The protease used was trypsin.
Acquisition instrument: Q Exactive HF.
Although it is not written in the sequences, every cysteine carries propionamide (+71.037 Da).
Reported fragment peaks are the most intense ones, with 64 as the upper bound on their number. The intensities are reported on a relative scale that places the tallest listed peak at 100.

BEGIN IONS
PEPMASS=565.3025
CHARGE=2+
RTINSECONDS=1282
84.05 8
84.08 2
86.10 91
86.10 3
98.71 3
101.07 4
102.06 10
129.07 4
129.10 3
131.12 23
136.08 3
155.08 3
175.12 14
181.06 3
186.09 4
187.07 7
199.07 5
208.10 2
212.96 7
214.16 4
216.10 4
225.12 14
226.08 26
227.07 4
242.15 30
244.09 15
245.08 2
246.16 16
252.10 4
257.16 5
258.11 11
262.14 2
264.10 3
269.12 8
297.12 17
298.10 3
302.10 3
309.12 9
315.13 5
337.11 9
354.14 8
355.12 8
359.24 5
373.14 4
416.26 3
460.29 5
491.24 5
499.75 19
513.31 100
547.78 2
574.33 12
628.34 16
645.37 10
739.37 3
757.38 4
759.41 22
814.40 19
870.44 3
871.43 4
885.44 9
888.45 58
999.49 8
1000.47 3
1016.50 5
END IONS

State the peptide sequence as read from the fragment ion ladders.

The precursor has m/z 565.3025 and charge 2+, which gives a neutral mass of 1128.590 Da.

y series, reading in from the C-terminus, initial value water plus a proton (19.018):
y1 175.12: +156.10 = R
y2 246.16: +71.04 = A
y3 359.24: +113.08 = L/I
y4 460.29: +101.05 = T
y5 574.33: +114.04 = N
y6 645.37: +71.04 = A
y7 759.41: +114.04 = N
y8 888.45: +129.04 = E
y9 1016.50: +128.05 = Q
Step from the final y ion to the whole peptide (MH+): 113.10 = L/I

Peptide match IQENANTLAR; calc. mass 1128.589 Da. The masses do not tell L from I, so that choice is not read from the ladders.

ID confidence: 99%
Fragment annotation:
L/I immonium 86.10
y8 888.45
b2 242.15
int. EN-H2O 226.08
y7 759.41
y9-H2O++ 499.75
int. ENA-H2O 297.12
y2 246.16
y6-NH3 628.34
int. EN 244.09
b2-NH3 225.12
y1 175.12
y5 574.33
int. QE 258.11
E immonium 102.06
y6 645.37
E-H2O immonium 84.05
y9-NH3 999.49
y3 359.24
y4 460.29
int. ENA 315.13
y9 1016.50
Q immonium 101.07
int. NT 216.10
y8-NH3 871.43
a2 214.16
int. NA 186.09
y8-H2O 870.44